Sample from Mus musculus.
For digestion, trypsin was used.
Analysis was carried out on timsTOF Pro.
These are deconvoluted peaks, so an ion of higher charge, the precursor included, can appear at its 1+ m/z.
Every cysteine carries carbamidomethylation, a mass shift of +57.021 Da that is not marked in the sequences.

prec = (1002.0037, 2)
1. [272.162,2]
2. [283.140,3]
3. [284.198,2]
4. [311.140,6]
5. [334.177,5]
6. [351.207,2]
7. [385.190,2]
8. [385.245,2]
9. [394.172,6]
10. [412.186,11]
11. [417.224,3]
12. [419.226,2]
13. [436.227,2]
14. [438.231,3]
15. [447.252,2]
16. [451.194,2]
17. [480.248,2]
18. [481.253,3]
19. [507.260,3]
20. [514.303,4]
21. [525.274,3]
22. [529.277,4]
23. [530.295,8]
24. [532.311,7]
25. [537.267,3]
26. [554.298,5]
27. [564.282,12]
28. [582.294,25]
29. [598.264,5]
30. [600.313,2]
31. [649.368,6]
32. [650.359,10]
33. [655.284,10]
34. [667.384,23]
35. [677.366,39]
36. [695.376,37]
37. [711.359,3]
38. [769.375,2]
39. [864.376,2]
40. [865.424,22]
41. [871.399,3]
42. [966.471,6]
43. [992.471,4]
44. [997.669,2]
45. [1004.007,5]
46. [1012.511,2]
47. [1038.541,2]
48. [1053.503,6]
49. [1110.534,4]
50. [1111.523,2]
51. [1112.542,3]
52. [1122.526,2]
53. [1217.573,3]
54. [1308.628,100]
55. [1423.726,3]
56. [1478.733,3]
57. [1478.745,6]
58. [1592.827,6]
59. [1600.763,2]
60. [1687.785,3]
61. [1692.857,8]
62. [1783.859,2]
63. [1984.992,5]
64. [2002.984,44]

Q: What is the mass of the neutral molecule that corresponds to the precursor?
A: Computed: 2001.993 Da. Method: (m/z − 1.00728) × 2.

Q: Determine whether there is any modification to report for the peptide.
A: No modification to report.

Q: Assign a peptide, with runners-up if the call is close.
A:
1) YFTLGLPTGSTPLGCYQK (confidence 99%)

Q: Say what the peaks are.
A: TLG internal (272.162) | a2 (283.140) | LGL internal (284.198) | b2 (311.140) | TLGL internal (385.245) | b3-H2O (394.172) | b3 (412.186) | FTLG internal (419.226) | y3 (438.231) | b4-H2O (507.260) | b4 (525.274) | a5 (554.298) | b5-H2O (564.282) | b5 (582.294) | y4 (598.264) | y5 (655.284) | a6 (667.384) | b6-H2O (677.366) | b6 (695.376) | y13²⁺ (711.359) | y7 (865.424) | y8 (966.471) | y9 (1053.503) | y10 (1110.534) | y12 (1308.628) | y14 (1478.733) | y16 (1692.857) | precursor (2002.984)

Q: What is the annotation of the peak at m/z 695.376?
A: The peak at m/z 695.376 belongs to b6, i.e. the first 6 residues (YFTLGL), charge 1+.